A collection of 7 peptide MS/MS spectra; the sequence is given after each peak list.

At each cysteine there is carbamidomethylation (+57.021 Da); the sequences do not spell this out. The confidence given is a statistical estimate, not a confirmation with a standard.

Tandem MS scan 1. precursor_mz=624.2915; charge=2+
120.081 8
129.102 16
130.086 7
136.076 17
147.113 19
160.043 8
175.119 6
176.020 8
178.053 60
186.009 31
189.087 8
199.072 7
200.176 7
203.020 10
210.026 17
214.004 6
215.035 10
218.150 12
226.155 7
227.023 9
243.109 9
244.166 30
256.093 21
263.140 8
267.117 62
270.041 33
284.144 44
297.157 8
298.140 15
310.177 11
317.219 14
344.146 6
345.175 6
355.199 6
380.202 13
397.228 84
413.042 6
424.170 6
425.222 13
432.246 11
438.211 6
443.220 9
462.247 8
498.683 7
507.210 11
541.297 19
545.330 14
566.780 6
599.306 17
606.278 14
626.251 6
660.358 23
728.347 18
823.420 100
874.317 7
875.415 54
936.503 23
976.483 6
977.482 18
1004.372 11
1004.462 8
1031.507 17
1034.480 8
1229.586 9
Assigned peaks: y1 +R = 175.119; y3 +TW = 462.247; y4 +H = 599.306; y5 +E = 728.347; y6 +F = 875.415; y6^2 = 438.211; y8 +GV = 1031.507; y9^2 +T = 566.780; b2-H2O = 199.072; b3-H2O = 256.093; a2 = 189.087; F immonium = 120.081
Candidate: DTGVFEHTWR (high)
Measured neutral mass: 1246.568 Da

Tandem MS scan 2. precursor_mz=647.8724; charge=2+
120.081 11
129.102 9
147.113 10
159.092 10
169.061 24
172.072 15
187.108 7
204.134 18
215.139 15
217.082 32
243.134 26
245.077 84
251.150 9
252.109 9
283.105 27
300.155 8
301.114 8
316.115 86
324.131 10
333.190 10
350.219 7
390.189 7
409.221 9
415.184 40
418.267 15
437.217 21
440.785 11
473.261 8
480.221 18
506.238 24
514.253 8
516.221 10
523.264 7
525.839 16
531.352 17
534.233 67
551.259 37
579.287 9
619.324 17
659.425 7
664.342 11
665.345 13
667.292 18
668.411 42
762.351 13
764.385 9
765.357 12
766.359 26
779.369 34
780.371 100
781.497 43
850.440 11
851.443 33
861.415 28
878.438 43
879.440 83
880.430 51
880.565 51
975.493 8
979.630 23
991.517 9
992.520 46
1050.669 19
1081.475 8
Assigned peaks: y1 +K = 147.113; y2 +G = 204.134; y4 +TL = 418.267; y5 +L = 531.352; y6 +H = 668.411; y7 +L = 781.497; y8 +V = 880.565; y8^2 = 440.785; y9 +V = 979.630; y10 +A = 1050.669; y10^2 = 525.839; b2 +DE = 245.077; b3 +A = 316.115; b4 +V = 415.184; b5 +V = 514.253; y1-H2O = 129.102; y2-NH3 = 187.108; a2 = 217.082; internal EAV = 300.155; internal VLH = 350.219
Candidate: DEAVVLHLTLGK (high)
Measured neutral mass: 1293.730 Da

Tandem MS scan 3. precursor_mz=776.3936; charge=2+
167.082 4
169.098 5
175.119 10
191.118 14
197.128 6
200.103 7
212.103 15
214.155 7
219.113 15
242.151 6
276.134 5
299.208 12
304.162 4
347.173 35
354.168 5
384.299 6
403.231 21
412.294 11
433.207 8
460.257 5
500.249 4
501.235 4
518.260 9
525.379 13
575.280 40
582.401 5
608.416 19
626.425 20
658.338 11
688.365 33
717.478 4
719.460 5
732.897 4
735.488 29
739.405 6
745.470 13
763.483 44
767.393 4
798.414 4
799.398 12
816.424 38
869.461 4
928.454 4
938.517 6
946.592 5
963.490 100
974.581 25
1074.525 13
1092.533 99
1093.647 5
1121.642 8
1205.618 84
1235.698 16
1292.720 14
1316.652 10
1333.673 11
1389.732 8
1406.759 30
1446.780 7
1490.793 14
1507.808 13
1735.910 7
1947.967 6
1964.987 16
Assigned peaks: y1 +R = 175.119; y2 +E = 304.162; y3 +V = 403.231; y4 +D = 518.260; y5 +G = 575.280; y6 +L = 688.365; y7 +Q = 816.424; y8 +F = 963.490; y9 +E = 1092.533; y10 +L = 1205.618; y11 +Q = 1333.673; b2 +FA = 219.113; b3 +Q = 347.173; b4 +L = 460.257; y4-H2O = 500.249; y4-NH3 = 501.235; y7-H2O = 798.414; y7-NH3 = 799.398; y9-H2O = 1074.525; y11-NH3 = 1316.652; y11-H2O^2 = 658.338; a2 = 191.118; precursor-H2O^2 = 767.393; internal AQ = 200.103; internal QL-CO = 214.155; internal QL = 242.151; internal FQ = 276.134
Candidate: FAQLEFQLGDVER (high)
Measured neutral mass: 1550.773 Da

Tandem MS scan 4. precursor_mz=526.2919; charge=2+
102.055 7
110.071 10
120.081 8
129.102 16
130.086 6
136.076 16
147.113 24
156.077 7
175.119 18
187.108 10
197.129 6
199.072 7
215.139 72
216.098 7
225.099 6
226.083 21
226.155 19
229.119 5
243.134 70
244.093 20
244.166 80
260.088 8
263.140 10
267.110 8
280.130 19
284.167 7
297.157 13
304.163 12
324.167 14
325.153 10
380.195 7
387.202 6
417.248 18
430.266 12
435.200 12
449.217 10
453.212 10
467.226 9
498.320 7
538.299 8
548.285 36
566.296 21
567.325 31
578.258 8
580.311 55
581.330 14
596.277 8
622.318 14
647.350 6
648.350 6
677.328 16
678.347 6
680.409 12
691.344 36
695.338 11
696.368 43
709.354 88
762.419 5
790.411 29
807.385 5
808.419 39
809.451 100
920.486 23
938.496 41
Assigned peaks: y1 +K = 147.113; y2 +P = 244.166; y4 +SV = 430.266; y5 +H = 567.325; y5^2 = 284.167; y6 +E = 696.368; y7 +I = 809.451; y8 +E = 938.496; b2 +LE = 243.134; b5 +IEH = 622.318; b6 +S = 709.354; b7 +V = 808.419; y1-H2O = 129.102; y1-NH3 = 130.086; y2-H2O = 226.155; y8-H2O = 920.486; b6-H2O = 691.344; b7-H2O = 790.411; a2 = 215.139; internal SV = 187.108; internal VP = 197.129; internal HS = 225.099; internal EH = 267.110; internal HSV = 324.167; internal IEH = 380.195; internal EHSV = 453.212; internal IEHS = 467.226; E immonium = 102.055; H immonium = 110.071
Candidate: LEIEHSVPK (high)
Measured neutral mass: 1050.569 Da

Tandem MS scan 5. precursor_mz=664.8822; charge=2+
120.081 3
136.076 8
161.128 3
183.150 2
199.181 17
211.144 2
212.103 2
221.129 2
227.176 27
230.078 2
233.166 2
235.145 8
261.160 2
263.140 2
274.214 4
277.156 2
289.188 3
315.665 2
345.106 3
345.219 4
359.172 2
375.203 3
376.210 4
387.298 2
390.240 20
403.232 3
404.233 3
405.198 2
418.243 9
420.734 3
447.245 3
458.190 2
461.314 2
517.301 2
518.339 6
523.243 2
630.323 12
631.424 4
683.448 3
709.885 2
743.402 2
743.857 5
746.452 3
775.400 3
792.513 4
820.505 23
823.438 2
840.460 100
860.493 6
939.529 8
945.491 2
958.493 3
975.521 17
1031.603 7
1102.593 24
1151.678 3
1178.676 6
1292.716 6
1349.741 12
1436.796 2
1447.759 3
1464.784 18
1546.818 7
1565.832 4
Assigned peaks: y4 = 418.243; y6 +PD = 630.323; y6^2 = 315.665; y7 +L = 743.402; y8 +P = 840.460; y8^2 = 420.734; y9 +V = 939.529; y10 +Y = 1102.593; b2 +II = 227.176; b3 +Y = 390.240; y8-NH3 = 823.438; a2 = 199.181; internal PL-CO = 183.150; internal PL = 211.144; internal YV-CO = 235.145; internal YV = 263.140; internal IY = 277.156; Y immonium = 136.076
Candidate: IIYVPLPDAATR (high)
Measured neutral mass: 1327.750 Da

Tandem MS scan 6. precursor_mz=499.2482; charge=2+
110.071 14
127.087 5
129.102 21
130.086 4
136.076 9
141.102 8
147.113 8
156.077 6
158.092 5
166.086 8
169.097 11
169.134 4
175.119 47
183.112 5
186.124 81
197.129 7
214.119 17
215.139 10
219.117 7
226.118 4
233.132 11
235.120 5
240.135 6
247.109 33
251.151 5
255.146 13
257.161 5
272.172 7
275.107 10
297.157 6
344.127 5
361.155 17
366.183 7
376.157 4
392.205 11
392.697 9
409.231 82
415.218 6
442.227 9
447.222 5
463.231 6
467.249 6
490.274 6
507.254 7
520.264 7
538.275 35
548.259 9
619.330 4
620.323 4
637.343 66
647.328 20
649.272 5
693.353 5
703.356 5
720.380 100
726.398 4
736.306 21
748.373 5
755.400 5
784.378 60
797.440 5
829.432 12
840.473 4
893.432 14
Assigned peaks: y1 +R = 175.119; y3 +PH = 409.231; y4 +E = 538.275; y5 +V = 637.343; y6 +M(+15.99) = 784.378; y6^2 = 392.697; y7^2 +V = 442.227; b2 +NV = 214.119; b3 +M(+15.99) = 361.155; y1-NH3 = 158.092; y3-NH3 = 392.205; y4-H2O = 520.264; y5-H2O = 619.330; y6-CH4SO = 720.380; b3-CH4SO = 297.157; b3-NH3 = 344.127; a2 = 186.124; precursor-CH4SO^2 = 467.249; internal VM(+15.99)-CO = 219.117; internal PH = 235.120; internal VM(+15.99) = 247.109; internal M(+15.99)VE = 376.157; internal VEPH = 463.231; H immonium = 110.071
Candidate: NVM(+15.99)VEPHR (high)
Measured neutral mass: 996.482 Da

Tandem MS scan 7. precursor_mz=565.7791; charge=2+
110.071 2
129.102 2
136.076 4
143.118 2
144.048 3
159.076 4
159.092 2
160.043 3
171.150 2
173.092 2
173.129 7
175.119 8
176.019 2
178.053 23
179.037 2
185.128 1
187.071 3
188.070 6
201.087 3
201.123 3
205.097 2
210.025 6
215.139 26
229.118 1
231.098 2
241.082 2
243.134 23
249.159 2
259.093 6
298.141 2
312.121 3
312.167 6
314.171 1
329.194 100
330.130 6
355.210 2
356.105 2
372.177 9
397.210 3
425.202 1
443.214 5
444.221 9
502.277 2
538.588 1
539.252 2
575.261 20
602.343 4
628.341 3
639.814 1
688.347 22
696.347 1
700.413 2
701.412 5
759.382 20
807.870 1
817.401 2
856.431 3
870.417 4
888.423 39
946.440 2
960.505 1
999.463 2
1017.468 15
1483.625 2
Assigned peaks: y1 +R = 175.119; y3 +PG = 329.194; y4 +D = 444.221; y5 +M = 575.261; y6 +L = 688.347; y7 +A = 759.382; y8 +E = 888.423; y9 +E = 1017.468; b2 +IE = 243.134; b3 +E = 372.177; b4 +A = 443.214; y3-NH3 = 312.167; y8-H2O = 870.417; y9-H2O = 999.463; b4-H2O = 425.202; a2 = 215.139; internal EA-CO = 173.092; internal AL = 185.128; internal EA = 201.087; internal EE-CO = 231.098; internal EE-H2O = 241.082; internal EE = 259.093; internal EEA-H2O = 312.121; internal EAL = 314.171; internal EEA = 330.130
Candidate: IEEALMDPGR (high)
Measured neutral mass: 1129.544 Da

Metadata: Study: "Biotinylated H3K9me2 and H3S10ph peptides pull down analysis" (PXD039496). Sample source (organism): Mus musculus. The protease used was trypsin. The measurements were made on Orbitrap Fusion Lumos. Charge deconvolution was applied to those fragments whose charge was readable.